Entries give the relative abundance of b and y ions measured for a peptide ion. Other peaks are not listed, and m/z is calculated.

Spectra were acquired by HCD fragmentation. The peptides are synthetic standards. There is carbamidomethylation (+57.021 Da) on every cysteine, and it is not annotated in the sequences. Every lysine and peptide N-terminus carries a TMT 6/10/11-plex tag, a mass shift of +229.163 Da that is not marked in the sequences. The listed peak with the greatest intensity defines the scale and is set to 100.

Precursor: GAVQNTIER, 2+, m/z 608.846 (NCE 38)
175.119;100 "y1"
287.192;12 "b1"
304.162;6 "y2"
358.229;24 "b2"
457.297;35 "b3"
585.356;29 "b4"
699.399;18 "b5"
760.395;6 "y6"
800.446;24 "b6"
913.530;6 "b7"
1042.573;12 "b8"

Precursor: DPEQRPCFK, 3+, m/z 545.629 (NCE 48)
345.197;100 "b1"
376.276;22 "y1"
390.717;5 "y4 2+"
428.230;2 "b5 2+"
442.250;13 "b2"
468.768;1 "y5 2+"
523.344;15 "y2"
532.797;9 "y6 2+"
571.292;18 "b3"
645.845;17 "y8 2+"
683.375;10 "y3"
699.351;4 "b4"
780.428;18 "y4"

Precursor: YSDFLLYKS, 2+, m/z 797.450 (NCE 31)
393.234;37 "b1"
463.308;30 "y2"
480.266;13 "b2"
595.292;100 "b3"
626.371;41 "y3"
739.455;40 "y4"
742.361;29 "b4"
744.929;63 "b8 2+"
852.539;14 "y5"
855.445;34 "b5"
968.529;31 "b6"
999.608;47 "y6"
1114.635;9 "y7"
1131.592;14 "b7"
1201.667;16 "y8"

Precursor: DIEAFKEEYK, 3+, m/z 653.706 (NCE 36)
345.197;93 "b1"
376.276;39 "y1"
458.281;28 "b2"
539.339;57 "y2"
577.845;26 "y5 2+"
581.847;48 "b6 2+"
587.324;63 "b3"
646.369;53 "b7 2+"
651.379;35 "y6 2+"
658.361;34 "b4"
668.382;44 "y3"
686.897;86 "y7 2+"
710.890;67 "b8 2+"
751.419;68 "y8 2+"
792.422;39 "b9 2+"
797.424;43 "y4"
805.429;32 "b5"
807.961;100 "y9 2+"

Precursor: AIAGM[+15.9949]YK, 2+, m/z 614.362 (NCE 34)
301.207;100 "b1"
376.276;35 "y1"
414.291;89 "b2"
485.328;53 "b3"
539.339;26 "y2"
542.350;19 "b4"
686.374;3 "y3"
689.385;8 "b5"
743.396;18 "y4"
814.433;25 "y5"
852.449;5 "b6"
927.517;12 "y6"

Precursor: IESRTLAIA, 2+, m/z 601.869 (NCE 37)
203.139;23 "y2"
343.254;23 "b1"
358.219;31 "b4 2+"
408.742;23 "b5 2+"
465.285;23 "b6 2+"
472.297;31 "b2"
500.803;100 "b7 2+"
557.345;62 "b8 2+"
731.441;46 "y7"
860.484;31 "y8"
1000.599;15 "b7"